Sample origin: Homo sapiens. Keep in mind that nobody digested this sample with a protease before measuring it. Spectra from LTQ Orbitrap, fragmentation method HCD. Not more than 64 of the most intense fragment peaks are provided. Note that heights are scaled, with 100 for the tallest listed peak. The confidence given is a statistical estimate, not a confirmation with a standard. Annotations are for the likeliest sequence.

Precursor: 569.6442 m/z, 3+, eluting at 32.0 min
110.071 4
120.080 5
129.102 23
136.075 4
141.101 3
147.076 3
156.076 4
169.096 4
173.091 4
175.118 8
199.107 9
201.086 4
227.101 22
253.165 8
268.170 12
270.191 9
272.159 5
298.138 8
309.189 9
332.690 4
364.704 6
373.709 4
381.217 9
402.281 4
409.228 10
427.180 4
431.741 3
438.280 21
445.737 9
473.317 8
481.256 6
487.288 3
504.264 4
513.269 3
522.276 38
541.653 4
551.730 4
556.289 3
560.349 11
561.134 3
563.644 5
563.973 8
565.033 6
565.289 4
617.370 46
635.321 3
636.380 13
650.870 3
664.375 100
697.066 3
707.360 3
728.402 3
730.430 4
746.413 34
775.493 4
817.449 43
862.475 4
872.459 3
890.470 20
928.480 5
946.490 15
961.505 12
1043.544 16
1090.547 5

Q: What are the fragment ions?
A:
- int. PA-CO, 141.101
- int. PA, 169.096
- int. EA-CO, 173.091
- y1, 175.118
- int. PE-CO, 199.107
- int. EA, 201.086
- int. PE, 227.101
- b2-NH3, 253.165
- b5++, 268.170
- b2, 270.191
- int. APE, 298.138
- y6++, 309.189
- b6++, 332.690
- y7-H2O++, 364.704
- y7++, 373.709
- b7++, 381.217
- y3, 402.281
- y8++, 409.228
- int. EPEA, 427.180
- b4, 438.280
- b8++, 445.737
- y4, 473.317
- b9++, 481.256
- y10-H2O++, 513.269
- y10++, 522.276
- y5, 560.349
- prec-H2O+++, 563.644
- prec-H2O+++ M+1, 563.973
- y6, 617.370
- y12++, 635.321
- a6, 636.380
- b6, 664.375
- y7-H2O, 728.402
- y7, 746.413
- y8, 817.449
- a8, 862.475
- b8-H2O, 872.459
- b8, 890.470
- y9-H2O, 928.480
- y9, 946.490
- b9, 961.505
- y10, 1043.544
- b10, 1090.547

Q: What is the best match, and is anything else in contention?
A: LRPAPEPEAEGSAVKR (secure, 99%)

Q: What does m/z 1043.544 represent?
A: m/z 1043.544, ion y10, the last 10 residues (PEAEGSAVKR), charge 1+.

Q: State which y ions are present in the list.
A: y1, y3, y4, y5, y6, y7, y8, y9, y10 and y12.

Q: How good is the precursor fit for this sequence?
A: From the calculated m/z, 569.6443, an error of -0.2 ppm follows.